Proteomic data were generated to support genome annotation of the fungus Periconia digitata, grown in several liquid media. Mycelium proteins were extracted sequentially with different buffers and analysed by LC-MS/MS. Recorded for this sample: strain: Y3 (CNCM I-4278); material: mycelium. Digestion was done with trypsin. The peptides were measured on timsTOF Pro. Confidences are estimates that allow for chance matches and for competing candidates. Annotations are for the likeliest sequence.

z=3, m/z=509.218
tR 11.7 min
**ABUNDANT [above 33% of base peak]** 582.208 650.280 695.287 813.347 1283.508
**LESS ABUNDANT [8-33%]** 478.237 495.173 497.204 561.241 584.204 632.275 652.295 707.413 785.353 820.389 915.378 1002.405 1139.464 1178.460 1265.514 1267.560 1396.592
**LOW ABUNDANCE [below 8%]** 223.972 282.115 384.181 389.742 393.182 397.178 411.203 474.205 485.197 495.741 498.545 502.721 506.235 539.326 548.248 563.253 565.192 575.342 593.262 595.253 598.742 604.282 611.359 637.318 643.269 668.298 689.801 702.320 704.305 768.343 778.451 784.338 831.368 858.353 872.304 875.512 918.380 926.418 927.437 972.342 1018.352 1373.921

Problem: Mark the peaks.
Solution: {"282.115": "internal SGH", "495.173": "y3", "506.235": "b5-H2O", "561.241": "y9-H2O^2", "565.192": "y4-NH3", "582.208": "y4", "593.262": "b6-H2O", "598.742": "y10^2", "650.280": "b7-H2O", "668.298": "b7", "689.801": "y12-H2O^2", "695.287": "y5", "813.347": "b8-H2O", "831.368": "b8", "858.353": "y6", "915.378": "y7", "926.418": "b9-H2O", "1002.405": "y8", "1139.464": "y9", "1178.460": "y10-H2O", "1265.514": "y11-H2O", "1283.508": "y11", "1396.592": "y12"}

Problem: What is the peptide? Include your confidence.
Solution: ELSGHSGYLSC[+57.0215]C[+57.0215]R, probability 99%
Likely interfering peptide: HSTAPSAPAPAPAPVR [z=3] - b4 397.178, y5 539.326, b7 652.295, y7 707.413, y8 778.451, b9 820.389